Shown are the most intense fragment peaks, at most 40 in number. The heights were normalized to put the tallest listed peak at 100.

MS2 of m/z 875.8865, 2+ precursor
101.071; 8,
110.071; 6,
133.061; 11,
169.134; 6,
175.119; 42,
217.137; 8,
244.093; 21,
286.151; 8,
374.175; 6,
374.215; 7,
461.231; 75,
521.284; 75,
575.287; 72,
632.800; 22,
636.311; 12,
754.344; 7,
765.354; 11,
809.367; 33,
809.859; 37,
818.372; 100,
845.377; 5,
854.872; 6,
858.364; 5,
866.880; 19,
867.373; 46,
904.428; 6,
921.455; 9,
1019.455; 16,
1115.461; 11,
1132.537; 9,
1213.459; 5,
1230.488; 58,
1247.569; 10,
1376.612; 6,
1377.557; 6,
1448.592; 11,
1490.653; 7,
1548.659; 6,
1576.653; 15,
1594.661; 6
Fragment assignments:
- 101.071: immonium Q
- 175.119: y(1)
- 244.093: b(2)
- 286.151: y(2)-NH3
- 374.215: y(3)
- 461.231: y(7)++
- 521.284: y(4)
- 575.287: y(9)++
- 632.800: y(10)++
- 636.311: y(5)
- 754.344: y(12)++
- 765.354: y(6)
- 809.367: y(13)-H2O++
- 809.859: y(13)-NH3++
- 818.372: y(13)++
- 866.880: precursor-H2O++
- 867.373: precursor-NH3++
- 904.428: y(7)-NH3
- 921.455: y(7)
- 1019.455: y(8)-NH3
- 1115.461: b(9)
- 1132.537: y(9)-NH3
- 1213.459: b(10)-NH3
- 1230.488: b(10)
- 1247.569: y(10)-NH3
- 1376.612: y(11)-NH3
- 1377.557: b(11)
- 1448.592: b(12)
- 1490.653: y(12)-NH3
- 1548.659: a(13)
- 1576.653: b(13)
Suggested sequence: DQNEDIDREDFAQR
Confidence in the match: very strong, 99%
Modifications: none
Chemical formula: C70H107N23O30
Precursor neutral mass: 1749.758 Da

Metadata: Peptides were generated by digestion with trypsin. Precursors were fragmented using HCD.